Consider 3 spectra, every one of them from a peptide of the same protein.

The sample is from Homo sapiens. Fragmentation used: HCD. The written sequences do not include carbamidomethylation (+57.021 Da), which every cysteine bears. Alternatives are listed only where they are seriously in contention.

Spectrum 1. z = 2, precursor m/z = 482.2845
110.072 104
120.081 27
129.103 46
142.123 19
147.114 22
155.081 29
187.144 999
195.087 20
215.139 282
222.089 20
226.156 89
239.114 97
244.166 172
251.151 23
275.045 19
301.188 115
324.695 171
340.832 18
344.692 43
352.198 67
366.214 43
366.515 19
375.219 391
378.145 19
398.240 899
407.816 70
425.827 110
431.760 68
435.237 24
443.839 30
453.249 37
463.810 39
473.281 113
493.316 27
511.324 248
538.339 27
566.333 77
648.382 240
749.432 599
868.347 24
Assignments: 110.072 [Imm-H]; 129.103 [y1-H2O]; 147.114 [y1]; 155.081 [int PG]; 187.144 [a2]; 215.139 [b2]; 226.156 [y2-H2O]; 239.114 [int TH]; 244.166 [y2]; 251.151 [int HL]; 301.188 [y3]; 324.695 [y6²⁺]; 352.198 [int LTH]; 366.214 [y7-H2O²⁺]; 375.219 [y7²⁺]; 398.240 [y4]; 431.760 [y8²⁺]; 435.237 [b4-H2O]; 453.249 [b4]; 473.281 [parent-H2O²⁺]; 511.324 [y5]; 538.339 [a5]; 566.333 [b5]; 648.382 [y6]; 749.432 [y7]
Candidates:
1. TLTHLPGPK	secure

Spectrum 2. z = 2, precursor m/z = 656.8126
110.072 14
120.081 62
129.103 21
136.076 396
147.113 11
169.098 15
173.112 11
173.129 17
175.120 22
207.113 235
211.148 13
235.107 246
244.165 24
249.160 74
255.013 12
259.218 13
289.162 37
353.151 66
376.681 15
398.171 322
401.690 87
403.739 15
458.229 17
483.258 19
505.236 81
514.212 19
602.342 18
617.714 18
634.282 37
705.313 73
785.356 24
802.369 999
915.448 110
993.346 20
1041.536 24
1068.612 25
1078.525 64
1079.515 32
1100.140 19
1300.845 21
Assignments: 120.081 [Imm-F]; 136.076 [Imm-Y]; 169.098 [int PA]; 175.120 [y1]; 207.113 [a2]; 235.107 [b2]; 289.162 [y2]; 398.171 [b3]; 401.690 [y7²⁺]; 458.229 [y8²⁺]; 505.236 [y4]; 514.212 [int PAESE]; 634.282 [y5]; 705.313 [y6]; 785.356 [y7-NH3]; 802.369 [y7]; 915.448 [y8]; 1078.525 [y9]
Candidates:
1. SFYLPAESENR	secure

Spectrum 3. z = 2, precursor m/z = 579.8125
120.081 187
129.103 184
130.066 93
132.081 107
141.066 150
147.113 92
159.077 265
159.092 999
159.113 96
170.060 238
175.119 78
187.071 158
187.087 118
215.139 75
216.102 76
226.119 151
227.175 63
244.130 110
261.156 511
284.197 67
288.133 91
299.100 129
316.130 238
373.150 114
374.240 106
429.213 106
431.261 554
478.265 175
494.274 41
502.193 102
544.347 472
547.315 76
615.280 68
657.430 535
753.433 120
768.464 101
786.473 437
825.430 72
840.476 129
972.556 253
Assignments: 129.103 [y1-H2O]; 147.113 [y1]; 159.077 [a2]; 159.092 [Imm-W]; 187.071 [b2]; 227.175 [int LL]; 244.130 [y2-NH3]; 261.156 [y2]; 284.197 [int LLG]; 288.133 [int EW-CO]; 316.130 [int EW]; 373.150 [b3]; 374.240 [y3]; 429.213 [int WEL]; 431.261 [y4]; 478.265 [y8-NH3²⁺]; 502.193 [b4]; 544.347 [y5]; 615.280 [b5]; 657.430 [y6]; 768.464 [y7-H2O]; 786.473 [y7]; 972.556 [y8]
Candidates:
1. GEWELLGINK	secure

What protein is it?
5-hydroxytryptamine receptor 3C (HTR3C, Q8WXA8).

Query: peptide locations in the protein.
GEWELLGINK (213-222), SFYLPAESENR (268-278), TLTHLPGPK (375-383).

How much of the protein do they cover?
Of the 447 residues in the protein, the peptides cover 30, or 7%.